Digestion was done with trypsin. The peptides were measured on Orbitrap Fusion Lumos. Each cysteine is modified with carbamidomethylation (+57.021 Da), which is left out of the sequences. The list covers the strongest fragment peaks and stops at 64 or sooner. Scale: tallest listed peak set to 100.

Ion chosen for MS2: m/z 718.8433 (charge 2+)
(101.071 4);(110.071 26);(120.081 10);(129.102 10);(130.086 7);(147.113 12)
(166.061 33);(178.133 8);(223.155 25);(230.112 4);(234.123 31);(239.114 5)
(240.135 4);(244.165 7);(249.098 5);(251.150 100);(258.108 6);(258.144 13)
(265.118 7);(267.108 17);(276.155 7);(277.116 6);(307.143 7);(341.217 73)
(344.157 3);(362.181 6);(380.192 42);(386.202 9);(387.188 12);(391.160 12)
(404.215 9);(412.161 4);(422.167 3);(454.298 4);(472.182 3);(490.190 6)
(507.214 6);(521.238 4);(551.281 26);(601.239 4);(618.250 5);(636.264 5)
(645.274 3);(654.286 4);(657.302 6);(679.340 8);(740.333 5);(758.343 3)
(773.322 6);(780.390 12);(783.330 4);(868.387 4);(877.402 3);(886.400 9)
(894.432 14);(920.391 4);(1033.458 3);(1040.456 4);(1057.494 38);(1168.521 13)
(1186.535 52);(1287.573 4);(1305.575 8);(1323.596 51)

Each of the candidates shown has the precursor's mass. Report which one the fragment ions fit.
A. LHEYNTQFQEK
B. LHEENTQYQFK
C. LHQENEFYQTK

Pick A, LHEYNTQFQEK.

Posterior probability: 99%
Fragment assignments:
| m/z | ion |
|---|---|
| 251.150 | b2 |
| 1186.535 | y9 |
| 1323.596 | y10 |
| 380.192 | b3 |
| 1057.494 | y8 |
| 551.281 | y4 |
| 110.071 | Imm-H |
| 223.155 | a2 |
| 267.108 | internal HE |
| 894.432 | y7 |
| 1168.521 | y9-H2O |
| 258.144 | y2-H2O |
| 147.113 | y1 |
| 780.390 | y6 |
| 387.188 | y3-NH3 |
| 120.081 | Imm-F |
| 129.102 | y1-H2O |
| 386.202 | y3-H2O |
| 886.400 | b7 |
| 404.215 | y3 |
| 1305.575 | y10-H2O |
| 679.340 | y5 |
| 276.155 | y2 |
| 130.086 | y1-NH3 |
| 362.181 | b3-H2O |
| 657.302 | b5 |
| 258.108 | internal QE |
| 239.114 | internal HE-CO |
| 249.098 | internal HE-H2O |
| 740.333 | b6-H2O |
| 101.071 | Imm-Q |
| 868.387 | b7-H2O |
| 230.112 | internal TQ |
| 877.402 | y7-NH3 |
| 344.157 | internal NTQ |
| 758.343 | b6 |